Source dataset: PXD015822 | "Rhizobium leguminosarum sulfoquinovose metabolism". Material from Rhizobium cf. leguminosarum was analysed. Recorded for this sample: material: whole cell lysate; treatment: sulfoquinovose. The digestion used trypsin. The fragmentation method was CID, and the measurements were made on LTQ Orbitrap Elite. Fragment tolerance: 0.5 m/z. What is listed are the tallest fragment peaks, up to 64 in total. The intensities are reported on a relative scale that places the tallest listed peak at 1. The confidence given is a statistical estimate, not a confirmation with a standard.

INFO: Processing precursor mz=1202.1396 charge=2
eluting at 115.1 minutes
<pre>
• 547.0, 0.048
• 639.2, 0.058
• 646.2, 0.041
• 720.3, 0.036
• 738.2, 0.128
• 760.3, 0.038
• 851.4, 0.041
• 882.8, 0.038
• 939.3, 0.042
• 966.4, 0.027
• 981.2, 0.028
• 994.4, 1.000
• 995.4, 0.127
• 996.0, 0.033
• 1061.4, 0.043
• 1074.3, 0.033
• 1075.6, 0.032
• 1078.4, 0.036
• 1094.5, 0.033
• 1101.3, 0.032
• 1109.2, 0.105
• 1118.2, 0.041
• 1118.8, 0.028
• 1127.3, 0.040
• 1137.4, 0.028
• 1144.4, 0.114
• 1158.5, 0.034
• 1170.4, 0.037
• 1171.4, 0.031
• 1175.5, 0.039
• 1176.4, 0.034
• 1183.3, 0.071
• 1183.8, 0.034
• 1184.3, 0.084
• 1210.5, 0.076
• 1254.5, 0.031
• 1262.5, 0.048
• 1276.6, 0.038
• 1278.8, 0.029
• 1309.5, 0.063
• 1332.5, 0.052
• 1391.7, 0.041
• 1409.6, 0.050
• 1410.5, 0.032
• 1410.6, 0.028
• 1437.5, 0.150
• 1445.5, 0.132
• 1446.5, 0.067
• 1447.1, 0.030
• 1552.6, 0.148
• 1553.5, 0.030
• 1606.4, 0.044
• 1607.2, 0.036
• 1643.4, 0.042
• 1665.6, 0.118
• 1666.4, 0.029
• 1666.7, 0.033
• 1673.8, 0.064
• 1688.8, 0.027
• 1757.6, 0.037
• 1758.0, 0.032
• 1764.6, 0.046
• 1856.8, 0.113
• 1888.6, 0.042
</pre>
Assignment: DSPLLLVLDQVTDPHNVGAIMR (prob. 99%)
Mods: none
Molecular formula: C105H175N29O33S
Calculated monoisotopic mass: 2402.2628 Da
Error: +0.8 ppm
Peak annotations:
994.4,y9
1437.5,y13
1552.6,y14
738.2,b7
995.4,y9 iso1
1665.6,y15
1144.4,y21++
1856.8,b17
1109.2,y10
1210.5,y11
1309.5,y12
639.2,b6
1409.6,b13
547.0,y5
939.3,y17++
851.4,b8
646.2,y6
1175.5,b11-H2O
882.8,y16++
760.3,y7
1276.6,b12-H2O
720.3,b7-H2O
1094.5,b10
996.0,y18++
1410.5,b13 iso1
1553.5,y14 iso1
966.4,b9